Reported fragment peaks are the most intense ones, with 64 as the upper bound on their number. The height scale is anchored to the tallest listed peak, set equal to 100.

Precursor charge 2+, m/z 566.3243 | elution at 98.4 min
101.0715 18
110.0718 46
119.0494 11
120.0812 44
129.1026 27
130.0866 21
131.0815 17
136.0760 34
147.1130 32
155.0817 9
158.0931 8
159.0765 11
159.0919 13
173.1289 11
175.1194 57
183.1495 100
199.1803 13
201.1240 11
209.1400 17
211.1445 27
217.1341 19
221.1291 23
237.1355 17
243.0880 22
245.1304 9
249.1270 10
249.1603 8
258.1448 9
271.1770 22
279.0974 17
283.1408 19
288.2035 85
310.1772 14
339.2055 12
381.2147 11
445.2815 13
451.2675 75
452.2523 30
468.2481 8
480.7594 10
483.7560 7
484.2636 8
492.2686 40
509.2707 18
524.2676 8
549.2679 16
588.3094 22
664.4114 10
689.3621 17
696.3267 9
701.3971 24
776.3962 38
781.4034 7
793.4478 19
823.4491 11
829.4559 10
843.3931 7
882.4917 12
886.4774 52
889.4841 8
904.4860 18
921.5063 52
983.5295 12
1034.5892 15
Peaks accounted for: 101.0715 immonium Q, 129.1026 y1-H2O, 130.0866 y1-NH3, 136.0760 immonium Y, 147.1130 y1, 183.1495 a2, 211.1445 b2, 310.1772 y2, 339.2055 b3, 381.2147 y3, 452.2523 y4, 468.2481 b4, 664.4114 y6, 793.4478 y7, 904.4860 y8-NH3, 921.5063 y8, 1034.5892 y9
Matches:
1. PIQEVIAAYK, almost certain
Calculated monoisotopic mass: 1130.6336 Da
Mass error: +0.4 ppm
Intensity explained: 32%
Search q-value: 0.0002
Protein: 10-formyltetrahydrofolate dehydrogenase (ALDH1L2, A0A8V0YC05)
Protein positions: 87-96
Observed mass: 1130.634 Da

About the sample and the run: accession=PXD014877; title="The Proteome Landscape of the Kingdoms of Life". Conditions of this sample: organism: Gallus gallus; fraction: high-pH fraction 7. Digestion protease: trypsin. How were the spectra acquired? On Q Exactive, using HCD.